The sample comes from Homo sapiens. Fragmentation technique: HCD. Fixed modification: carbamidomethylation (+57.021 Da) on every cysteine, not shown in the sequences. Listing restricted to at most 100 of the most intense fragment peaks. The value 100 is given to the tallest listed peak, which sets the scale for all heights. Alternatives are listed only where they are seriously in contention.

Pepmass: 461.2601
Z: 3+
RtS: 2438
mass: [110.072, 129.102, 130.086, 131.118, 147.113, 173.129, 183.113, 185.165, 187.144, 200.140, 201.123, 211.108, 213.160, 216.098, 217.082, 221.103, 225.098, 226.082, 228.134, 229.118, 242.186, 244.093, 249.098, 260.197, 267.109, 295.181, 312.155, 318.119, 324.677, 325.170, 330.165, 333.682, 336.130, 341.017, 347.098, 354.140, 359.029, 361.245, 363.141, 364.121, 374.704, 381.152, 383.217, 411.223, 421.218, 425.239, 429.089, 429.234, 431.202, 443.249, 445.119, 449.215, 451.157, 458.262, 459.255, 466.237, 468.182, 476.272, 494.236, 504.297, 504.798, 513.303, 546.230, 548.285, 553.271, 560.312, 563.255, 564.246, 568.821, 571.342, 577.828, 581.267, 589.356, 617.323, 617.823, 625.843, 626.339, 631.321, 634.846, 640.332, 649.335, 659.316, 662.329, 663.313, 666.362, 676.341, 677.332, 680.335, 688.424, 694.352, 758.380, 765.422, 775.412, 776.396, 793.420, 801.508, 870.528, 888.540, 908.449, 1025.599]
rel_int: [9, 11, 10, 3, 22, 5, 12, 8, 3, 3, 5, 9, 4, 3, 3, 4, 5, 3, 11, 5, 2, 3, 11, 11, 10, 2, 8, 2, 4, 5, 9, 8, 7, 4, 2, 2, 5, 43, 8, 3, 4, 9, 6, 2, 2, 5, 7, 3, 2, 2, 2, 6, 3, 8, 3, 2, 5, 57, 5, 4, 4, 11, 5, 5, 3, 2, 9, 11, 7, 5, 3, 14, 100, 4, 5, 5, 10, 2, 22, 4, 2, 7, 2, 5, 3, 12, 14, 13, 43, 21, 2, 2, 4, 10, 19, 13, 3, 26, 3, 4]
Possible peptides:
  LNEHSLVIDTLK 0.99
PTMs: none
Elemental formula: C61H104N16O20
Precursor error: -2.0 ppm
Matched intensity: 82%
Species: Homo sapiens
Explained peaks: 147.113 = y1 | 260.197 = y2 | 361.245 = y3 | 476.272 = y4 | 589.356 = y5 | 295.181 = y5²⁺ | 688.424 = y6 | 801.508 = y7 | 888.540 = y8 | 1025.599 = y9 | 513.303 = y9²⁺ | 577.828 = y10²⁺ | 634.846 = y11²⁺ | 228.134 = b2 | 494.236 = b4 | 581.267 = b5 | 694.352 = b6 | 793.420 = b7 | 129.102 = y1-H2O | 130.086 = y1-NH3 | 242.186 = y2-H2O | 458.262 = y4-H2O | 571.342 = y5-H2O | 870.528 = y8-H2O | 504.297 = y9-H2O²⁺ | 568.821 = y10-H2O²⁺ | 625.843 = y11-H2O²⁺ | 626.339 = y11-NH3²⁺ | 211.108 = b2-NH3 | 563.255 = b5-H2O | 564.246 = b5-NH3 | 676.341 = b6-H2O | 677.332 = b6-NH3 | 775.412 = b7-H2O | 776.396 = b7-NH3 | 200.140 = a2 | 553.271 = a5 | 765.422 = a7 | 173.129 = internal-SL-CO | 183.113 = internal-SL-H2O | 185.165 = internal-LV-CO | 201.123 = internal-SL | 213.160 = internal-LV | 216.098 = internal-NE-CO | 217.082 = internal-DT | 225.098 = internal-HS | 226.082 = internal-NE-H2O | 229.118 = internal-ID | 244.093 = internal-NE | 249.098 = internal-EH-H2O | 267.109 = internal-EH | 312.155 = internal-IDT-H2O | 330.165 = internal-IDT | 336.130 = internal-EHS-H2O | 354.140 = internal-EHS | 363.141 = internal-NEH-H2O | 381.152 = internal-NEH | 429.234 = internal-VIDT | 443.249 = internal-IDTL | 468.182 = internal-NEHS | 110.072 = imm(H) | 504.798 = y9-H2O²⁺ isotope